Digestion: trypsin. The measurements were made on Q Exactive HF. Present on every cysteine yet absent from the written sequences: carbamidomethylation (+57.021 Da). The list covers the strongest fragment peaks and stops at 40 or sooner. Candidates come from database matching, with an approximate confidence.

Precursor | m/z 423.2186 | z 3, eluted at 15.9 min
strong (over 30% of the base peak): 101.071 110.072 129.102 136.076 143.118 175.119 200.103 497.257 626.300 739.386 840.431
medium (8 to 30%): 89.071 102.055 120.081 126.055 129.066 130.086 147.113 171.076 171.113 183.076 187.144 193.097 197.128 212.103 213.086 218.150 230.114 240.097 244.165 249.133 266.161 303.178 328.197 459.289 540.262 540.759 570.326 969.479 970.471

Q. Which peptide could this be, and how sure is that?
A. VAQETLEGHQR - confident, 99%

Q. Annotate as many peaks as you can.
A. imm. Q at 101.071, imm. E at 102.055, imm. H at 110.072, a2 at 143.118, b2 at 171.113, y1 at 175.119, int. AQ at 200.103, y4 2+ at 249.133, y2 at 303.178, y4 at 497.257, y9-H2O 2+ at 540.262, y9-NH3 2+ at 540.759, y5 at 626.300, y6 at 739.386, y7 at 840.431, y8 at 969.479

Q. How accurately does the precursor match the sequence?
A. The m/z calculates to 423.2178, so the error is +1.8 ppm.

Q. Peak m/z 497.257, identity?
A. The ion y4 accounts for m/z 497.257: the last 4 residues (GHQR), charge 1+.

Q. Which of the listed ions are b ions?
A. b2.